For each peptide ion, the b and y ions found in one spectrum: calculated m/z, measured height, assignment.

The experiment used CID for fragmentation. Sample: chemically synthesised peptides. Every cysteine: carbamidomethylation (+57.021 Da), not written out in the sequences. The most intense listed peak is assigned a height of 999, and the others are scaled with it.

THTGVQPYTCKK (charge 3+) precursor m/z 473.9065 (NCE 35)
147.1128 19 y1
239.1139 264 b2
248.6293 19 b5++
312.6586 113 b6++
340.1616 57 b3
350.1783 19 y5++
361.1850 75 b7++
397.1830 57 b4
398.7047 659 y6++
435.2384 113 y3
442.7167 38 b8++
462.7340 358 y7++
496.2514 264 b5
536.2861 207 y4
540.7789 189 y9++
573.2559 57 b10++
591.3028 999 y10++
624.3100 302 b6
637.3033 132 b11++
659.8323 94 y11++
699.3494 57 y5
796.4022 622 y6

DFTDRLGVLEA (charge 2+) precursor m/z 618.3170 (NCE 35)
219.0975 60 y2
263.1026 40 b2
332.1816 200 y3
364.1503 20 b3
431.2500 30 y4
452.7298 30 b8++
479.1772 20 b4
487.2693 70 y9++
488.2715 80 y5
509.2718 190 b9++
573.7931 999 b10++
601.3555 120 y6
635.2784 80 b5
748.3624 160 b6
757.4567 30 y7
805.3839 90 b7
872.4836 50 y8
904.4523 589 b8
973.5313 130 y9
1017.5364 460 b9

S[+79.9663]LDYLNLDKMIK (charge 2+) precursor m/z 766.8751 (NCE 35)
260.1969 70 y2
281.0897 50 b2
374.2253 20 y6++
391.2374 150 y3
396.1166 110 b3
431.2468 20 y7++
487.7888 40 y8++
519.3323 370 y4
559.1800 80 b4
569.3204 999 y9++
571.7601 60 b9++
626.8339 509 y10++
634.3593 130 y5
637.2803 50 b10++
672.2640 70 b5
683.3760 639 y11++
693.8224 50 b11++
747.4433 130 y6
786.3069 60 b6
861.4863 370 y7
899.3911 110 b7
974.5703 180 y8
1014.4180 60 b8
1137.6337 260 y9
1142.5129 40 b9
1252.6606 10 y10
1273.5535 100 b10
1386.6375 150 b11

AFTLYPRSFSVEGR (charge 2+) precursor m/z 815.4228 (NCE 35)
232.1404 166 y2
320.1605 194 b3
361.1830 42 y3
433.2445 55 b4
460.2514 69 y4
469.2462 14 y8++
517.7725 180 y9++
547.2834 69 y5
596.3079 55 b5
599.3042 125 y10++
655.8462 139 y11++
693.3607 14 b6
694.3519 97 y6
699.8563 14 b12++
706.3701 97 y12++
728.3670 14 b13++
779.9042 42 y13++
781.3839 278 y7
849.4617 97 b7
936.4938 42 b8
937.4850 28 y8
1034.5377 111 y9
1083.5621 55 b9
1170.5942 55 b10
1197.6011 28 y10
1269.6626 139 b11
1398.7052 999 b12
1455.7267 153 b13

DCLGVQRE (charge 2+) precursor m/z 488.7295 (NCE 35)
148.0604 20 y1
276.0649 360 b2
304.1616 150 y2
351.2007 20 y6++
389.1489 210 b3
415.2029 210 b7++
431.2160 70 y7++
432.2201 460 y3
446.1704 120 b4
531.2885 170 y4
545.2388 270 b5
588.3100 999 y5
673.2974 70 b6
701.3940 569 y6
829.3985 90 b7

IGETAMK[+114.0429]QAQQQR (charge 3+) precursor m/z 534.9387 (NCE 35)
171.1128 40 b2
175.1190 20 y1
300.1554 50 b3
303.1775 50 y2
315.6695 20 y5++
379.6988 40 y6++
401.2031 50 b4
423.2129 10 b7++
431.2361 120 y3
472.2402 100 b5
487.2422 30 b8++
500.7678 190 y7++
559.2947 180 y4
566.2880 310 y8++
586.7900 30 b10++
601.8066 240 y9++
603.2807 70 b6
630.3318 150 y5
650.8193 20 b11++
652.3304 270 y10++
714.8486 20 b12++
716.8517 320 y11++
745.3624 999 y12++
758.3904 60 y6
845.4186 30 b7

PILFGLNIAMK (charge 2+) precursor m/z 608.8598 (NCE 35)
211.1441 270 b2
278.1533 40 y2
324.2282 280 b3
349.1904 60 y3
447.2493 20 y8++
462.2745 40 y4
471.2966 150 b4
503.7914 40 y9++
528.3181 50 b5
560.3334 20 y10++
576.3174 140 y5
641.4021 60 b6
689.4014 100 y6
746.4229 569 y7
755.4450 20 b7
868.5291 50 b8
893.4913 749 y8
939.5662 50 b9
1006.5754 999 y9
1070.6067 50 b10
1119.6594 60 y10

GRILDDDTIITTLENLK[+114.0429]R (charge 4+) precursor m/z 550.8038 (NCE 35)
175.1190 10 y1
322.6956 20 y4++
387.2169 20 y5++
393.1931 20 b7++
401.2348 90 y9+++
417.2568 50 y2
440.2980 30 b4
443.7169 210 b8++
472.6121 50 y11+++
494.2827 90 y7++
500.2589 150 b9++
510.9544 10 y12+++
530.3409 30 y3
544.8066 60 y8++
555.3250 20 b5
601.3486 999 y9++
607.3248 20 b11++
644.3839 40 y4
657.8486 160 b12++
670.3519 30 b6
708.4145 70 y11++
765.9279 20 y12++
773.4265 20 y5
785.3788 30 b7
886.4265 90 b8
999.5106 40 b9

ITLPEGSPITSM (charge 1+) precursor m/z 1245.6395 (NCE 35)
425.2758 10 b4
548.2748 220 y5
635.3069 30 y6
692.3284 30 y7
698.3719 50 b7
795.4247 30 b8
821.3710 10 y8
908.5088 90 b9
918.4237 999 y9
1009.5565 60 b10
1031.5078 320 y10
1096.5885 100 b11
1132.5554 10 y11

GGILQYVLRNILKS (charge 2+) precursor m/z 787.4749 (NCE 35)
341.2183 20 b4
347.2289 20 y3
460.3130 30 y4
469.2769 20 b5
500.8005 40 b9++
553.3400 20 y9++
557.8220 100 b10++
574.3559 50 y5
614.3641 90 b11++
617.3693 40 y10++
632.3402 20 b6
670.9061 70 b12++
673.9114 120 y11++
730.4570 160 y6
731.4086 500 b7
734.9536 559 b13++
758.9641 999 y13++
843.5411 50 y7
844.4927 30 b8
942.6095 40 y8
1000.5938 120 b9
1105.6729 60 y9
1114.6367 50 b10
1227.7208 130 b11
1233.7313 30 y10
1340.8049 170 b12